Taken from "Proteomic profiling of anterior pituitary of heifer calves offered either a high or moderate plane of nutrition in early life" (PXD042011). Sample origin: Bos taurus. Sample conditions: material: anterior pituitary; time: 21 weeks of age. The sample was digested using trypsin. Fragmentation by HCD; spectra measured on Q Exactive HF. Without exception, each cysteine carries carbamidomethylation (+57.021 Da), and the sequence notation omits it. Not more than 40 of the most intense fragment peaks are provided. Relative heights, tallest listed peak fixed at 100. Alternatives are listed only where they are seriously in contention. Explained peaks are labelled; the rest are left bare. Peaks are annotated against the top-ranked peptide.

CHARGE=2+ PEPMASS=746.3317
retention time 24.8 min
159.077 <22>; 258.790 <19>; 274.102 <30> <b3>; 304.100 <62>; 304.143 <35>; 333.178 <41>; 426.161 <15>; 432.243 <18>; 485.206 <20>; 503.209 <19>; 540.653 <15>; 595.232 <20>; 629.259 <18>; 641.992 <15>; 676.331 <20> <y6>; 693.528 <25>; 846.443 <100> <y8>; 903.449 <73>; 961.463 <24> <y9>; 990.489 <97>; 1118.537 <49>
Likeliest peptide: ESGEGADAVVDEASR - strong
PTMs: none
Formula: C58H94N18O28
Calculated monoisotopic mass: 1490.6485 Da
Precursor mass error: +0.2 ppm
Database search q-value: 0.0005
Protein: Leucine rich repeat containing 47 (LRRC47, A0AAA9TA93)
Location: 353-367
Protein's organism: Bos taurus
Measured neutral mass: 1490.649 Da
Order not shown by the fragments: E1-G3, E4-A6, A8-V9, V10-R15